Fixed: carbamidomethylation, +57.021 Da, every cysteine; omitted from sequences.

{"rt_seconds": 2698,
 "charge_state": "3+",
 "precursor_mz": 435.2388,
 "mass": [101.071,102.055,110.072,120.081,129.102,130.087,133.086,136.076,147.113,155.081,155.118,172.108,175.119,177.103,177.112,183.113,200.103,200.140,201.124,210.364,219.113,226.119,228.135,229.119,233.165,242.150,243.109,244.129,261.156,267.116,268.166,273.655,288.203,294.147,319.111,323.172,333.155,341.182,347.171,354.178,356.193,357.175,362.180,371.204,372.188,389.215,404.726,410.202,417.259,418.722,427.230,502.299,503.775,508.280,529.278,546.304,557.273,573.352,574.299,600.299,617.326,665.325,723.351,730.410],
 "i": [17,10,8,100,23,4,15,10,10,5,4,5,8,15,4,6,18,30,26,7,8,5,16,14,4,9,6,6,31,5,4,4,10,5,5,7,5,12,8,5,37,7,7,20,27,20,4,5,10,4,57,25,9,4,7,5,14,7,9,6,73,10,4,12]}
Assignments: [(120.08, "imm(F)"), (617.33, "y5"), (427.23, "b4"), (356.19, "b3"), (261.16, "y2"), (200.14, "a2"), (372.19, "y3-NH3"), (201.12, "internal ID-CO"), (502.30, "y4"), (129.10, "y1-H2O"), (371.20, "y3-H2O"), (389.22, "y3"), (200.10, "internal QA"), (101.07, "imm(Q)"), (228.14, "b2"), (229.12, "internal ID"), (557.27, "b5-NH3"), (730.41, "y6"), (147.11, "y1"), (574.30, "b5"), (242.15, "internal IQ"), (219.11, "internal AF"), (347.17, "internal QAF"), (357.18, "internal DIQ"), (243.11, "internal QN"), (244.13, "y2-NH3"), (600.30, "y5-NH3"), (546.30, "a5"), (410.20, "b4-NH3"), (172.11, "internal QA-CO"), (130.09, "y1-NH3")]
Possible sequences:
* NIQAFIDIQNK | very high, 99%
Formula: C58H94N16O18; Intensity explained: 74%; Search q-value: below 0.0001; Neutral mass: 1302.695 Da; Order not fixed by the main ion series: N1-I2

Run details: Sample: Cupriavidus necator H16. Conditions of this sample: strain: H16 (DSM 428); genome: GCA_000009285.2; material: whole cells; setting: chemostat steady state; medium: minimal medium, ammonium limitation (fructose carbon source); dilution rate: 0.25 per hour. Proteolysis: trypsin. Instrument used: Q Exactive HF. Fragmentation used: HCD.